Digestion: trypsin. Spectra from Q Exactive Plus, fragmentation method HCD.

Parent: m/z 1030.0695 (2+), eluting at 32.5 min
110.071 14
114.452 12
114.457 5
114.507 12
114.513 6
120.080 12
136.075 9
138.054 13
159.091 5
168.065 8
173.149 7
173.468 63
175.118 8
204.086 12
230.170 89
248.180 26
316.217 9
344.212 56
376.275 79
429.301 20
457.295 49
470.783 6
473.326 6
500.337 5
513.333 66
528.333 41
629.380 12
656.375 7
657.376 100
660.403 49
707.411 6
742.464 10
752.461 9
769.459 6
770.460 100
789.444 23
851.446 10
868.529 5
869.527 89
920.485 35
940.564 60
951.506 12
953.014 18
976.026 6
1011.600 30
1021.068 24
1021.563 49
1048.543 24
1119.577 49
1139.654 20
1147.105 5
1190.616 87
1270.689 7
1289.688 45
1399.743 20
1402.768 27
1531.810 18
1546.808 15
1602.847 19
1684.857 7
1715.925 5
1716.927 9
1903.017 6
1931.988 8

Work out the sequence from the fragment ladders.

The precursor ion (m/z 1030.0695, charge 2+) has a neutral mass of 2058.124 Da.

y-ion series, C-terminus onward, starting at 19.018 (water plus a proton):
y1 376.275: +357.257 = K(+229.16)
y2 513.333: +137.058 = H
y3 660.403: +147.070 = F
y4 789.444: +129.041 = E
y5 920.485: +131.041 = M
y6 1048.543: +128.058 = Q
y7 1119.577: +71.034 = A
y8 1190.616: +71.039 = A
y9 1289.688: +99.072 = V
y10 1402.768: +113.080 = L/I
y11 1531.810: +129.042 = E
y12 1602.847: +71.037 = A
y13 1715.925: +113.078 = L/I
From the last y ion to the whole peptide (MH+): 343.21 = N with the terminal +229.16

b ladder, read from the N-terminal end, beginning with a proton (1.007):
b1 344.212: +343.205 = N with the terminal +229.16
b2 457.295: +113.083 = L/I
b3 528.333: +71.038 = A
b4 657.376: +129.043 = E
b5 770.460: +113.084 = L/I
b6 869.527: +99.067 = V
b7 940.564: +71.037 = A
b8 1011.600: +71.036 = A
b9 1139.654: +128.054 = Q
b10 1270.689: +131.035 = M
b11 1399.743: +129.054 = E
b12 1546.808: +147.065 = F
The last b ion falls 494.31 short of MH+ minus water, which corresponds to possibly H + K(+229.16) (order not shown)

Peptide matched to the spectrum: (+229.16)-NLAELVAAQMEFHK(+229.16), computed mass 2058.134 Da. Caveat: nothing in these steps tells L from I.

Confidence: near certain, 99%
Marked peaks:
  376.275 y1
  513.333 y2
  660.403 y3
  789.444 y4
  920.485 y5
  1048.543 y6
  1119.577 y7
  1190.616 y8
  1289.688 y9
  1402.768 y10
  1531.810 y11
  1602.847 y12
  1715.925 y13
  344.212 b1
  457.295 b2
  528.333 b3
  657.376 b4
  770.460 b5
  869.527 b6
  940.564 b7
  1011.600 b8
  1139.654 b9
  1270.689 b10
  1399.743 b11
  1546.808 b12
  316.217 a1
  429.301 a2
  500.337 a3
  629.380 a4
  742.464 a5
  1021.068 prec-H2O^2+
  1021.563 prec-NH3^2+
  110.071 imm H
  120.080 imm F
  230.170 cleaved tag
  1716.927 y13 13C